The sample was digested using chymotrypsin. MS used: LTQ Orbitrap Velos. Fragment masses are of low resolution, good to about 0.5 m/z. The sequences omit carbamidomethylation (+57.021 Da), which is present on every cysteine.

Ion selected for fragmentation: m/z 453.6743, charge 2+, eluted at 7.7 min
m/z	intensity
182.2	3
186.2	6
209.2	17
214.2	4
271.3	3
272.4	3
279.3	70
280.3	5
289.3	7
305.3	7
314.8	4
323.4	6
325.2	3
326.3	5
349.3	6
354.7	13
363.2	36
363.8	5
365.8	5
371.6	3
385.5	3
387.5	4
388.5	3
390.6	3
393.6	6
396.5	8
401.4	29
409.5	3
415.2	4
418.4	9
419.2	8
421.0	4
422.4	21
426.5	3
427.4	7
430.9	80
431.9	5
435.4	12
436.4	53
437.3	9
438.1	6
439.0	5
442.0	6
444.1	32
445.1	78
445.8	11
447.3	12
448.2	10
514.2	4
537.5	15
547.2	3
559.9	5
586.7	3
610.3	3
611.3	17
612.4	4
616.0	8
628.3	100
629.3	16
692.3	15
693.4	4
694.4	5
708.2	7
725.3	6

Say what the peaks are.
182.2 -> y1 +Y | 279.3 -> y2 +P | 514.2 -> b4 | 628.3 -> b5 +N | 725.3 -> b6 +P | 363.2 -> b6++ | 611.3 -> b5-NH3 | 708.2 -> b6-NH3 | 445.1 -> parent-H2O++ | 612.4 -> b5-NH3 13C | 629.3 -> b5 13C

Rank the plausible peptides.
1) CSHENPY 90%

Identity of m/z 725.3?
Ion: b6. m/z: 725.3. Corresponds to the first 6 residues (CSHENP), charge 1+.

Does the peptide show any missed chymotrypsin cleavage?
None.

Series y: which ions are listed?
y1 and y2.